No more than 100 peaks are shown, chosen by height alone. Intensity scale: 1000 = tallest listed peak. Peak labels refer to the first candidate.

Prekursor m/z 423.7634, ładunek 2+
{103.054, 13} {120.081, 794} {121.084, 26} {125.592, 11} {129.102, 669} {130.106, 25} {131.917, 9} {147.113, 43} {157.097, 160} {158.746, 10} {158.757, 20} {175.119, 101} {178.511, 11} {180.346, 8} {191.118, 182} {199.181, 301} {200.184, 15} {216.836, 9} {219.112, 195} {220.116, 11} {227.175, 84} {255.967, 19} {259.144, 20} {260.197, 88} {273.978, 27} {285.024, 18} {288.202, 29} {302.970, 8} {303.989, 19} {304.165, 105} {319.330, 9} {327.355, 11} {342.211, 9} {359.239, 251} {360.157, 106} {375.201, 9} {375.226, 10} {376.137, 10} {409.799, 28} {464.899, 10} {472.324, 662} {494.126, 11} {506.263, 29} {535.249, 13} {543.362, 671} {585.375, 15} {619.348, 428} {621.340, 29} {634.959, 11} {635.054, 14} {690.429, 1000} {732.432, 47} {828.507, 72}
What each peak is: y1 +R (175.119); y2 +L (288.202); y3 +A (359.239); y4 +L (472.324); y5 +A (543.362); y6 +F (690.429); b2 +GV (157.097); b3 +F (304.165); b4 +A (375.201); y3-NH3 (342.211); a2 (129.102); FA-CO internal (191.118); FA internal (219.112); imm(F) (120.081); imm(F) iso1 (121.084); a2 iso1 (130.106); FA internal iso1 (220.116)
Proposed sequence: GVFALALR - 99%
Chemical formula: C40H67N11O9
Precursor mass error: -0.1 ppm
Cleavages seen: 6 of 7
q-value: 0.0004
Residues whose order the peaks leave open: G1-V2

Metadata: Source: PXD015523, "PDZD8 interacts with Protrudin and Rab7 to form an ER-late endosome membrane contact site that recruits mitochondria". Origin (species): Homo sapiens. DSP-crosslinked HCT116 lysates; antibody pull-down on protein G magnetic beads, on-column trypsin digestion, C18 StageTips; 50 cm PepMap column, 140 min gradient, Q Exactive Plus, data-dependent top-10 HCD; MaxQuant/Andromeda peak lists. The sample: strain: HCT116; material: cells; treatment: DSP crosslinking; extract: immunoprecipitation, on-bead tryptic digest. Digested with trypsin. Acquisition was done on Q Exactive Plus. Fragments with a clear isotope pattern were recalculated as singly charged ions.